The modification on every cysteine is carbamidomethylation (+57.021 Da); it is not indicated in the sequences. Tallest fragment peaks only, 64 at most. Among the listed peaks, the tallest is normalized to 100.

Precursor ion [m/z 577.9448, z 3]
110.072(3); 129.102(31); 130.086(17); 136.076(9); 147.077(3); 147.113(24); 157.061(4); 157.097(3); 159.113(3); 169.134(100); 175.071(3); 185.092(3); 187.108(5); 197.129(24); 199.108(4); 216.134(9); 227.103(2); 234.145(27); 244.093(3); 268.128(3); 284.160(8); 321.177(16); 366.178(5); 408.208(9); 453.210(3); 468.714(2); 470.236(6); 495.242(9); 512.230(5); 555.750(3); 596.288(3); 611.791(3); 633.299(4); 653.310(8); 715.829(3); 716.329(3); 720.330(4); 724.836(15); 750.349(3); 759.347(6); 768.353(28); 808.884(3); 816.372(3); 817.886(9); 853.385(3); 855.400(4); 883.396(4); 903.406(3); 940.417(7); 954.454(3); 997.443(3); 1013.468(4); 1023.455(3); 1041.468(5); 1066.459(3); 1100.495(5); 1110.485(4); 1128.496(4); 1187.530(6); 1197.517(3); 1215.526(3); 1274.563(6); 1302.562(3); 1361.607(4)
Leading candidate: PVSPERYSYGTSSSSK - confident, 99%
Mods: none; Formula: C74H114N20O28; Mass error: +0.8 ppm; Bonds covered: 14 of 15; Observed mass: 1730.813 Da; Order not shown by the fragments: P4-E5
Peak labels:
| m/z | ion |
|---|---|
| 169.134 | a2 |
| 129.102 | y1-H2O |
| 768.353 | y14++ |
| 234.145 | y2 |
| 197.129 | b2 |
| 147.113 | y1 |
| 130.086 | y1-NH3 |
| 321.177 | y3 |
| 724.836 | y13++ |
| 136.076 | immonium Y |
| 216.134 | y2-H2O |
| 408.208 | y4 |
| 495.242 | y5 |
| 817.886 | y15++ |
| 284.160 | b3 |
| 653.310 | y7 |
| 759.347 | y14-H2O++ |
| 470.236 | int SPER |
| 187.108 | int VS |
| 157.061 | int SS-H2O |
| 199.108 | int PE-CO |
| 633.299 | int PERYS |
| 596.288 | y6 |
| 159.113 | int VS-CO |
| 903.406 | y9 |
| 175.071 | int SS |
| 816.372 | y8 |
| 1066.459 | y10 |
| 611.791 | y11++ |
| 808.884 | y15-H2O++ |
| 716.329 | y13-NH3++ |
| 157.097 | int SP-CO |
| 715.829 | y13-H2O++ |
| 185.092 | int SP |
| 147.077 | int SS-CO |
| 227.103 | int PE |

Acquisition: Sample conditions: run type: standard. Peptides were fragmented with HCD. Material: synthetic peptides.